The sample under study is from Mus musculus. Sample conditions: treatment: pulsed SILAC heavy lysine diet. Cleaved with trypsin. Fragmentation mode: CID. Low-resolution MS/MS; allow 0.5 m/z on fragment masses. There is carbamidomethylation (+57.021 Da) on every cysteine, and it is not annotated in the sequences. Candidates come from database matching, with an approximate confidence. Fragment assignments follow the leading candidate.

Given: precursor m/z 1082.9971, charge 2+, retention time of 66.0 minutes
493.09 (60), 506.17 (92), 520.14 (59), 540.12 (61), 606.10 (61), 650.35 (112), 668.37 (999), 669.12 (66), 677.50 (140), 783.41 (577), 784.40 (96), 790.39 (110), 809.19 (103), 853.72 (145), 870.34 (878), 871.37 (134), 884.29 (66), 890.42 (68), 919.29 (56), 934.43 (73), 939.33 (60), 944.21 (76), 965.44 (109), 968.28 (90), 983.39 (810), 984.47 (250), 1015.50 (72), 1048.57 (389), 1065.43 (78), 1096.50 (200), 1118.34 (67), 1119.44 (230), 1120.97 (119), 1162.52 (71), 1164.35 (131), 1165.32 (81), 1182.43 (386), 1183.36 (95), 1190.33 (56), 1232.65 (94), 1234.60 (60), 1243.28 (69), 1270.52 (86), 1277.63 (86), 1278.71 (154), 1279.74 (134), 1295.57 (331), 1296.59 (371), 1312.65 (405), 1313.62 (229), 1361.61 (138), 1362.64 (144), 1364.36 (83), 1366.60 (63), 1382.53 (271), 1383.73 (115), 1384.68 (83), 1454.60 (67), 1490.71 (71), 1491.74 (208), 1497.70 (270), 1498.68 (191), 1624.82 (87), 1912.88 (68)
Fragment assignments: {"668.37": "y6", "783.41": "y7", "870.34": "y8", "983.39": "y9", "1096.50": "y10", "1312.65": "y12", "1182.43": "b10", "1295.57": "b11", "1382.53": "b12", "1497.70": "b13", "650.35": "y6-H2O", "965.44": "y9-H2O", "890.42": "y16-H2O++", "1164.35": "b10-H2O", "1277.63": "b11-H2O", "784.40": "y7 isotope", "871.37": "y8 isotope", "984.47": "y9 isotope", "1165.32": "b10-H2O isotope", "1183.36": "b10 isotope", "1313.62": "y12 isotope", "1383.73": "b12 isotope", "1498.68": "b13 isotope"}
Likeliest peptide: GYFNEELSEILSDPSDDTK[+6.0201] (prob. 90%)
Cleavages seen: 6 of 18; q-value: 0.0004; Organism: Mus musculus